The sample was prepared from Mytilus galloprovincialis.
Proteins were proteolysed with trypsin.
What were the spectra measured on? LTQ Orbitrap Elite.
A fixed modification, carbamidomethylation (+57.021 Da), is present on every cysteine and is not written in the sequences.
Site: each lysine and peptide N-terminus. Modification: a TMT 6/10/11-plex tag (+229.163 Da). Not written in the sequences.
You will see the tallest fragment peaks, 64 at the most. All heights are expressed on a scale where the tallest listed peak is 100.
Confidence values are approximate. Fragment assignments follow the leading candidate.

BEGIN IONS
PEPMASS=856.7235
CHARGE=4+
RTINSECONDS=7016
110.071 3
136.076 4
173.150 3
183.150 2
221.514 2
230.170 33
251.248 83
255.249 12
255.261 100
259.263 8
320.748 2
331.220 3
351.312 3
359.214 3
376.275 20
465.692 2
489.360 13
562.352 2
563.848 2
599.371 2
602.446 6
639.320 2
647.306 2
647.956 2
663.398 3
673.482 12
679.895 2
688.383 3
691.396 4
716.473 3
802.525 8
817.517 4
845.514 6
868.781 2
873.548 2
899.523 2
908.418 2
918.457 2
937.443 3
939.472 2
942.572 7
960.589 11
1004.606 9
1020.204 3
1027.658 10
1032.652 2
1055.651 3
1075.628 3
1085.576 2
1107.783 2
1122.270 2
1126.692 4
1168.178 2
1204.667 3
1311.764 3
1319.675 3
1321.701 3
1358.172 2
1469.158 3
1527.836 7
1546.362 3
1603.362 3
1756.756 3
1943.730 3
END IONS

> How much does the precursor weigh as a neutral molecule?
3422.865 Da, obtained as 4 × (m/z − 1.00728).

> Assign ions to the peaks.
y1 +K (376.275) | y2 +L (489.360) | y3 +L (602.446) | y4 +A (673.482) | y5 +E (802.525) | y6 +A (873.548) | y7 +S (960.589) | y8 +D (1075.628) | y9 +E (1204.667) | y10 +D (1319.675) | b1 +E (359.214) | b2 +K (716.473) | b3 +E (845.514) | b4 +P (942.572) | b5 +I (1055.651) | b6 +A (1126.692) | b6 2+ (563.848) | b7 2+ +A (599.371) | b8 +N (1311.764) | b10 +TD (1527.836) | a1 (331.220) | a3 (817.517) | a5 (1027.658) | imm. Y (136.076) | cleaved tag (230.170)

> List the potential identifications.
EKEPIAANTDYGKDEDSAEALLK
Match confidence: secure

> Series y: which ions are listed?
y1, y2, y3, y4, y5, y6, y7, y8, y9 and y10.

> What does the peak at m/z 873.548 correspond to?
The signal at m/z 873.548 is annotated y6: the last 6 residues (AEALLK), charge 1+.

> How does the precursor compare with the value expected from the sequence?
Theoretical m/z 856.7221; mass error +1.7 ppm.